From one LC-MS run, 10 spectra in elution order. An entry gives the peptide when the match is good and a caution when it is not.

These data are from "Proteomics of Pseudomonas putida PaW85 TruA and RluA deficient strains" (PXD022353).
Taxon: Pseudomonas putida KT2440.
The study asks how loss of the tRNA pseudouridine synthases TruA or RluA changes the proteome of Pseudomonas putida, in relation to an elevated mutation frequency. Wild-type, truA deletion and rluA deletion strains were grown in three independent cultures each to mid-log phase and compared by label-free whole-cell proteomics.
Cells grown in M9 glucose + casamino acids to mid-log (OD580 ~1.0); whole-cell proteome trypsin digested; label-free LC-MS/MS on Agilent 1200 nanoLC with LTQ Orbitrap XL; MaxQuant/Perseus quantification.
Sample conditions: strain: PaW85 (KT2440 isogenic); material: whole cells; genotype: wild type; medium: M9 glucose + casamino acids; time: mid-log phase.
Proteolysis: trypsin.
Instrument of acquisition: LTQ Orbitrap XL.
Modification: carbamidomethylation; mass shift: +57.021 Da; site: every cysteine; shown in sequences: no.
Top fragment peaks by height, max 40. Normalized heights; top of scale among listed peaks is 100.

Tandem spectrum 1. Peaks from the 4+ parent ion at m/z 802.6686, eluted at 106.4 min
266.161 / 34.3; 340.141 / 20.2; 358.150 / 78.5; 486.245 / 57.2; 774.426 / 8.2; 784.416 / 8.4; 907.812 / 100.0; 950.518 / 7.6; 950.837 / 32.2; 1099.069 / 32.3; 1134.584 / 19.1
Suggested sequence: GYHKPIMLAGGMGNIREDHVQKGEITVGAK isolated at M+1
Match confidence: 0.30
Could also be: GYHKPIMLAGGMGN[Deamidated]IREDHVQKGEITVGAK (prob. 0.15); GYHKPIMLAGGMGNIREDHVQ[Deamidated]KGEITVGAK (prob. 0.05)
Measured neutral mass: 3206.645 Da (M+1 peak)
Ions assigned (best match): 266.161: internal-HK, 340.141: b3-H2O, 358.150: b3, 486.245: b4, 774.426: y8, 907.812: y26+++, 950.518: y27+++

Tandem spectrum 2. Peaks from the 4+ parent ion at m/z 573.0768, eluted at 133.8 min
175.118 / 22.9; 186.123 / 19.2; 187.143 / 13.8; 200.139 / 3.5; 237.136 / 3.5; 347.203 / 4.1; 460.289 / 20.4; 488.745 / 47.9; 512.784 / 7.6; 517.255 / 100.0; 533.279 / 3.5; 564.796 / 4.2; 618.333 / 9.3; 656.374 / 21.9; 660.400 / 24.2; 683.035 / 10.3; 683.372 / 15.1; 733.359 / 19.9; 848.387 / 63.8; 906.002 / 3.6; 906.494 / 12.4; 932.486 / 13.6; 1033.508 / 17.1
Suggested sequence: KIHVTDTILRDAHQSLLATR isolated at M+1
Match confidence: 0.90
Could also be: none close
Modified residues: none
Calculated monoisotopic mass: 2287.2761 Da
From protein: Pyruvate carboxylase subunit B (pycB, Q88C37)
Location: 4-23
Measured neutral mass: 2288.278 Da (M+1 peak)
Ions assigned: 175.118: y1, 347.203: y3, 460.289: y4, 660.400: y6, 683.035: y18+++, 683.372: y18+++ 13C, 906.002: y16++, 906.494: b16-NH3++

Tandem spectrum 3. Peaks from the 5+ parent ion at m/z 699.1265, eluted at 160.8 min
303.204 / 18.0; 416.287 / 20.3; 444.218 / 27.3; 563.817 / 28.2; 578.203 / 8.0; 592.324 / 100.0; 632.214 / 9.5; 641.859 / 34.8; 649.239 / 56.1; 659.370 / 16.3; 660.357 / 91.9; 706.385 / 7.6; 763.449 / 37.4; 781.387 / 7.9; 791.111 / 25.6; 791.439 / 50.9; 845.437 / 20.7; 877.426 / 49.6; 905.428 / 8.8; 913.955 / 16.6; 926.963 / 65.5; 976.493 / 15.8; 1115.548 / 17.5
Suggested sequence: TAMCNALEEMGQTVEVHHHEVATAGQN[Deamidated]EIGVK
Match confidence: 0.40
Could also be: TAMCNALEEMGQTVEVHHHEVATAGQ[Deamidated]NEIGVK (prob. 0.15)
Measured neutral mass: 3490.596 Da
Ions assigned (best match): 303.204: y3, 416.287: y4, 578.203: b5, 632.214: b6-NH3, 649.239: b6, 660.357: y6, 845.437: y8, 913.955: y17++

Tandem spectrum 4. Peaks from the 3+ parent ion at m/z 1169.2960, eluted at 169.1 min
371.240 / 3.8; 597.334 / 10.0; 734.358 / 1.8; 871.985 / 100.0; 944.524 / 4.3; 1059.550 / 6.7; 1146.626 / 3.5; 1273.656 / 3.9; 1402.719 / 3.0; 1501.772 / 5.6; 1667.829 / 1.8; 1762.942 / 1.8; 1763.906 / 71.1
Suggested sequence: GAYNKLAQLSPEELARGVVTASAGNHAQGLALAAR isolated at M+1
Match confidence: 0.50
Could also be: none close
Measured neutral mass: 3504.866 Da (M+1 peak)
Ions assigned: 1273.656: y26++

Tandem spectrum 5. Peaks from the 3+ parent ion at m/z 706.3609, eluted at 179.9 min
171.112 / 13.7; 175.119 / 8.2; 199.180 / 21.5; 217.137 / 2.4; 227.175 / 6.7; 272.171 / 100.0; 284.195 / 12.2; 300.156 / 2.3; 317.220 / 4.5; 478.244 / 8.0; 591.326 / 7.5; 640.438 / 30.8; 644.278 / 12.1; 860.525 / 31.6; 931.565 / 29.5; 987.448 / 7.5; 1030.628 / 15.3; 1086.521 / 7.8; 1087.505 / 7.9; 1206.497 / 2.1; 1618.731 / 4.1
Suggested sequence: ILGLELGADDYLAKPCDPR isolated at M+1
Match confidence: 0.90
Could also be: none close
Modified residues: only the fixed ones
Calculated monoisotopic mass: 2115.0670 Da
From protein: DNA-binding response regulator (PP_4503, Q88EG2)
Location: 89-107
Measured neutral mass: 2116.061 Da (M+1 peak)
Ions assigned: 171.112: internal-LG, 175.119: y1, 199.180: a2, 227.175: b2, 272.171: y2, 284.195: b3, 300.156: internal-GLE, 644.278: y5

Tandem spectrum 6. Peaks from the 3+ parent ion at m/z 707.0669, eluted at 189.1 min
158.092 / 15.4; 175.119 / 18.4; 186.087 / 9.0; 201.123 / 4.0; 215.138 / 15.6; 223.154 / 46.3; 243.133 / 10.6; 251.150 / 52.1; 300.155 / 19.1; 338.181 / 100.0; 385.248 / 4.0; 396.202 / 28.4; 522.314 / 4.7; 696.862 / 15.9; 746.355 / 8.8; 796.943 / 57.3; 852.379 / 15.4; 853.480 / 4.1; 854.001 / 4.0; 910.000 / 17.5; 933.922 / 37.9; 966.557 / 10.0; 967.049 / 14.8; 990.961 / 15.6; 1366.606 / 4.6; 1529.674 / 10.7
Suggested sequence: LEGIIPALESSHALAEAIKR isolated at M+1
Match confidence: 0.90
Could also be: none close
Modified residues: none
Calculated monoisotopic mass: 2117.1845 Da
From protein: Tryptophan synthase beta chain (trpB, Q88RP6)
Location: 350-369
Measured neutral mass: 2118.179 Da (M+1 peak)
Ions assigned: 158.092: y1-NH3, 175.119: y1, 215.138: a2, 243.133: b2, 300.155: b3, 796.943: y15++, 853.480: y16++

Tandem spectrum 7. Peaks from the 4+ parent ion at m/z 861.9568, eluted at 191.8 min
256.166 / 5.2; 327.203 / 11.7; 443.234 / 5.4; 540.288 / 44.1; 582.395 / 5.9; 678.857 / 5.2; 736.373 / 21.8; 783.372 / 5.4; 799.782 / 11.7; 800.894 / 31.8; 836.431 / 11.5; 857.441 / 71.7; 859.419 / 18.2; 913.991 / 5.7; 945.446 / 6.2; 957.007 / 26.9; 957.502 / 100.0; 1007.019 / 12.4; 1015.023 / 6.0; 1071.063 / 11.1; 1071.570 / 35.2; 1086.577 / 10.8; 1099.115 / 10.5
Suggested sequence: GKIIGIDLGTTNSCVSILEN[Deamidated]GNVKVIENAEGAR isolated at M+2
Match confidence: 0.85
Could also be: GKIIGIDLGTTNSCVSILENGN[Deamidated]VKVIENAEGAR isolated at M+2 (prob. 0.05)
Modified residues: deamidation on N20
Calculated monoisotopic mass: 3441.7773 Da
From protein: Chaperone protein DnaK (dnaK, Q88DU2)
Location: 2-34
Measured neutral mass: 3443.798 Da (M+2 peak)
Ions assigned (best match): 582.395: b6, 678.857: y13++, 736.373: y14++, 800.894: y15++, 857.441: y16++, 859.419: y8, 913.991: y17++, 957.502: y18++, 1007.019: y19++, 1086.577: y10

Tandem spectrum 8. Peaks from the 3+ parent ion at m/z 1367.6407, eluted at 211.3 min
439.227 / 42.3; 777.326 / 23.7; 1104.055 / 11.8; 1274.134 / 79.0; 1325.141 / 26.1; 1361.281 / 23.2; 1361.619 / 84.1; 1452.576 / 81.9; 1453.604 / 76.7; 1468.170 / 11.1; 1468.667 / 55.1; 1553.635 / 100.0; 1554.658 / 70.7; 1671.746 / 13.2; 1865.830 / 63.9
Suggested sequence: GISITTSVMQFPYREHMIN[Deamidated]LLDTPGHEDFSEDTYR
Match confidence: 0.40
Could also be: GISITTSVMQ[Deamidated]FPYREHMINLLDTPGHEDFSEDTYR (prob. 0.10); GISITTSVMQFPYREHMINLLDTPGHEDFSEDTYR isolated at M+1 (prob. 0.05)
Measured neutral mass: 4099.900 Da
Ions assigned (best match): 439.227: y3, 777.326: y13++, 1104.055: b19++, 1325.141: b23++, 1361.619: p-H2O+++, 1452.576: y12, 1468.667: y24++, 1553.635: y13, 1671.746: y27++, 1865.830: y31++

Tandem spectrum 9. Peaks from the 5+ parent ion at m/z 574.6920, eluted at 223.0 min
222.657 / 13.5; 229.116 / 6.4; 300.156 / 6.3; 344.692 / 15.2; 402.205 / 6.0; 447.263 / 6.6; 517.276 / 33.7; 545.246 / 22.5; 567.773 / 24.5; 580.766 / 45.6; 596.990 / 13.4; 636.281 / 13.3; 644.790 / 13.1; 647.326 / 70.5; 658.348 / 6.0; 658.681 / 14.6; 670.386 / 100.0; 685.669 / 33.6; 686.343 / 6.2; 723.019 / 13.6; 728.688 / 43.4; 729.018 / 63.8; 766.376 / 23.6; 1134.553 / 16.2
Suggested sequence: ASLDALLEDWRPLVQAGNDDEDIRR isolated at M+2
Match confidence: 0.90
Could also be: none close
Modified residues: none
Calculated monoisotopic mass: 2866.4209 Da
From protein: Thiamine triphosphatase (ygiF, Q88CJ4)
Location: 286-310
Measured neutral mass: 2868.424 Da (M+2 peak)
Ions assigned: 222.657: y3++, 229.116: internal-LD, 300.156: internal-LDA, 344.692: y5++, 402.205: y6++, 545.246: y9++, 580.766: y10++, 636.281: y11-NH3++, 644.790: y11++, 647.326: y16+++, 685.669: y17+++, 728.688: y18+++, 729.018: y18+++ 13C, 766.376: y19+++

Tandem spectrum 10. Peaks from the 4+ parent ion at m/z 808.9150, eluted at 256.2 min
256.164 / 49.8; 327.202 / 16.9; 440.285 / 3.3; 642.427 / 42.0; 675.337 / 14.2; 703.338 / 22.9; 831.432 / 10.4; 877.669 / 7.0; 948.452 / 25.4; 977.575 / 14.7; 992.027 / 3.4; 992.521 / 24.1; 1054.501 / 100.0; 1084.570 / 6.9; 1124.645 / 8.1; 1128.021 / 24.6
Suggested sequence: RLTILPDPAFPDVEVEFVSDMSEEALRR isolated at M+1
Match confidence: 0.60
Could also be: none close
Measured neutral mass: 3231.631 Da (M+1 peak)
Ions assigned: 703.338: y18+++, 948.452: y16++, 977.575: b9, 1054.501: y18++, 1124.645: b10, 1128.021: y19++